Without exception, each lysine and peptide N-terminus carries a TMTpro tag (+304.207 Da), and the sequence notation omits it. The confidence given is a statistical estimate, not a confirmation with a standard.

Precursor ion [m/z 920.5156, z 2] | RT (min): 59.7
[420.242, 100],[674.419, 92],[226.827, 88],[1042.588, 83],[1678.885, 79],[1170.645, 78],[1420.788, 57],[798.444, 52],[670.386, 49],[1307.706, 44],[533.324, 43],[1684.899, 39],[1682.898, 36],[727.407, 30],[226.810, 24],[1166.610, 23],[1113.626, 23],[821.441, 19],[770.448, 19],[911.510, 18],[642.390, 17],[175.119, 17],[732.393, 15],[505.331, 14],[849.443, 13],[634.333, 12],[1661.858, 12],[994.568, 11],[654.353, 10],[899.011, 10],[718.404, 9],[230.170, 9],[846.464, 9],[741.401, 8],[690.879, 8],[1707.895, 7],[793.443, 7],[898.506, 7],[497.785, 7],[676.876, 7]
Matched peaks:
mz,ion
175.119,y1
420.242,b1
497.785,b7^2+
505.331,a2
533.324,b2
634.333,b10^2+
642.390,a3
654.353,y13^2+
670.386,b3
674.419,y6
690.879,b11^2+
727.407,b4
732.393,b12-H2O^2+
741.401,b12^2+
770.448,a5
798.444,b5
846.464,y8
911.510,p-H2O^2+
994.568,b7
1042.588,y10
1113.626,y11
1166.610,b9
1170.645,y12
1307.706,y13
1420.788,y14
Best hit: DIHGAPVGDTLTLAR
Confidence: confident
Other candidates: n/a
Modifications: only the fixed ones
Error: -0.5 ppm
Matched intensity: 70%
Residues whose order the peaks leave open: P6-V7, G8-D9, L13-A14

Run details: Digestion of the proteins employed trypsin. The instrument was Orbitrap Fusion Lumos.